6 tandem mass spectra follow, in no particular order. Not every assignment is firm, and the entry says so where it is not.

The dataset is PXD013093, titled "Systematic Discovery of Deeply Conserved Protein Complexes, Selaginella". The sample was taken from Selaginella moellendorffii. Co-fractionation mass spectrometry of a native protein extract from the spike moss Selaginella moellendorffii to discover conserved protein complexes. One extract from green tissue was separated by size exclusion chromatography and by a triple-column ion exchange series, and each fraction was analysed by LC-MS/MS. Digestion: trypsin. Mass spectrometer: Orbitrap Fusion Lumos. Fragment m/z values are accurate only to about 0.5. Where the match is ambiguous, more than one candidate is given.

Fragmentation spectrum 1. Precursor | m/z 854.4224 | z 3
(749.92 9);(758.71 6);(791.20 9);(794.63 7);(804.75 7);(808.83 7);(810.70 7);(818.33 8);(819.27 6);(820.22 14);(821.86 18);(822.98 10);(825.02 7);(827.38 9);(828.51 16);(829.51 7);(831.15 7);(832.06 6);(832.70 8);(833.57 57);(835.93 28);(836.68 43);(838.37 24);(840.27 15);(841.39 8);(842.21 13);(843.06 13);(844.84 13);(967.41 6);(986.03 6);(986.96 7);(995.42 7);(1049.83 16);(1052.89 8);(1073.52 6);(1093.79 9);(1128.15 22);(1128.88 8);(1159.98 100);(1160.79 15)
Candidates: unidentified

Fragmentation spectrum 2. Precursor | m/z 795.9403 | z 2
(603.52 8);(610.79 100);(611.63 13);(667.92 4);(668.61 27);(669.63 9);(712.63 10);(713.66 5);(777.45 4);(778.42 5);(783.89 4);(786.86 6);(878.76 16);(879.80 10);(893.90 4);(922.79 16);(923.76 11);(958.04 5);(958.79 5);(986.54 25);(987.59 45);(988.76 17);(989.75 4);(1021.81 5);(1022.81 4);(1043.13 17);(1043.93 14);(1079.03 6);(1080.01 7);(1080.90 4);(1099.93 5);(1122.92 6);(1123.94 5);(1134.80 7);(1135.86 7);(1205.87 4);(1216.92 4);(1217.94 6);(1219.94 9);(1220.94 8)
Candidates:
#1 AIADPPFPLPPGIER picked at isotope +1	0.65
Peaks accounted for: 610.79 = y11^2+, 668.61 = y6, 669.63 = y6 isotope, 712.63 = b7, 713.66 = b7 isotope, 878.76 = y8, 879.80 = y8 isotope, 922.79 = b9, 923.76 = b9 isotope, 1122.92 = y10, 1123.94 = y10 isotope, 1219.94 = y11, 1220.94 = y11 isotope

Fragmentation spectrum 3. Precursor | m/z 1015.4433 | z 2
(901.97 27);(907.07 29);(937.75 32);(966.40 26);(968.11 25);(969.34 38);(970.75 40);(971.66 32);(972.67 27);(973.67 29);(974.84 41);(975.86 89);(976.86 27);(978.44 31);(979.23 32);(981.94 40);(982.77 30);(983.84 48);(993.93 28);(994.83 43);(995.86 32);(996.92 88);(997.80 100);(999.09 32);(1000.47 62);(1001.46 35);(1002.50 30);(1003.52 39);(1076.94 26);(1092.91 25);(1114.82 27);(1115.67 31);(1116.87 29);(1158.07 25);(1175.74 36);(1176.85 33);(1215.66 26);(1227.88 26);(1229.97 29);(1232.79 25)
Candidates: no peptide assigned

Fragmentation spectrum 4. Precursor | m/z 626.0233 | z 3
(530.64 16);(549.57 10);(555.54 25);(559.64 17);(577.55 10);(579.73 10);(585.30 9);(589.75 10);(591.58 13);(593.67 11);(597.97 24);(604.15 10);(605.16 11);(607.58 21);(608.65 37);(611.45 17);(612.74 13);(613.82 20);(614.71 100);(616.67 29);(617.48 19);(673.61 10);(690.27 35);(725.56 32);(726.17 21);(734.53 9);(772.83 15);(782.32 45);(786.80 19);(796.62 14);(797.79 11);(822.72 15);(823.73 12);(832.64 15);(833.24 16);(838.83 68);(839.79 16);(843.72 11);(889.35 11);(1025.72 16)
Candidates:
#1 VTLLAIAPHW(diox)LPM(ox)PLR	0.60
Peaks accounted for: 549.57 = y8^2+, 597.97 = y9^2+, 611.45 = b6, 690.27 = y11^2+, 725.56 = y12^2+, 782.32 = y13^2+, 838.83 = y14^2+, 889.35 = y15^2+

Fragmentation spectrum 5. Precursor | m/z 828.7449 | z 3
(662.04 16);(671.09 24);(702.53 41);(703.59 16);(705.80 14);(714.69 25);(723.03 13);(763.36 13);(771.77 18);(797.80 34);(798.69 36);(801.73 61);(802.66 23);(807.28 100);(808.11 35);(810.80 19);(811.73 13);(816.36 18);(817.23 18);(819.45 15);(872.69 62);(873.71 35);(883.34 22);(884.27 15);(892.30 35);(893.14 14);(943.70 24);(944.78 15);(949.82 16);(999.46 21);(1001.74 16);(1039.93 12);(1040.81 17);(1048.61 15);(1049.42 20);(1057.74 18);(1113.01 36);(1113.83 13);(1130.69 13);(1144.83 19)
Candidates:
#1 DM(ox)LQHLW(diox)TGPISNAAVDVVQGGK	0.75
Peaks accounted for: 671.09 = b11^2+, 702.53 = y7, 703.59 = y7 isotope, 714.69 = b12^2+, 771.77 = b13^2+, 801.73 = y8, 802.66 = y8 isotope, 807.28 = b14^2+, 872.69 = y9, 873.71 = y9 isotope, 892.30 = b16^2+, 943.70 = y10, 944.78 = y10 isotope, 949.82 = b17^2+, 999.46 = b18^2+, 1048.61 = b19^2+, 1057.74 = y11, 1113.01 = b20^2+, 1130.69 = b9, 1144.83 = y12

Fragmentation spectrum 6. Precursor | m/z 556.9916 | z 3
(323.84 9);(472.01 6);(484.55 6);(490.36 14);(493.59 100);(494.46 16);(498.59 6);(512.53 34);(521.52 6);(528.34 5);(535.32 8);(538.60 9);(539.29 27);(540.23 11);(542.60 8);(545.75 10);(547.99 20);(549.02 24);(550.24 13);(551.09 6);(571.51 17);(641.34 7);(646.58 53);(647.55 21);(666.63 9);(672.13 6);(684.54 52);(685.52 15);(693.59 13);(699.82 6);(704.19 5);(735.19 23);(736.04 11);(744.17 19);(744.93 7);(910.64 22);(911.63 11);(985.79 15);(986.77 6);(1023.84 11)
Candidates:
#1 SLQELLPEIPLW(kyn)VK	0.35
Peaks accounted for: 323.84 = y5^2+, 484.55 = y8-H2O^2+, 493.59 = y8^2+, 512.53 = b9^2+, 571.51 = b5, 646.58 = y5, 647.55 = y5 isotope, 666.63 = b6-H2O, 684.54 = b6, 685.52 = b6 isotope, 735.19 = y12^2+, 910.64 = b8, 911.63 = b8 isotope, 985.79 = y8, 986.77 = y8 isotope, 1023.84 = b9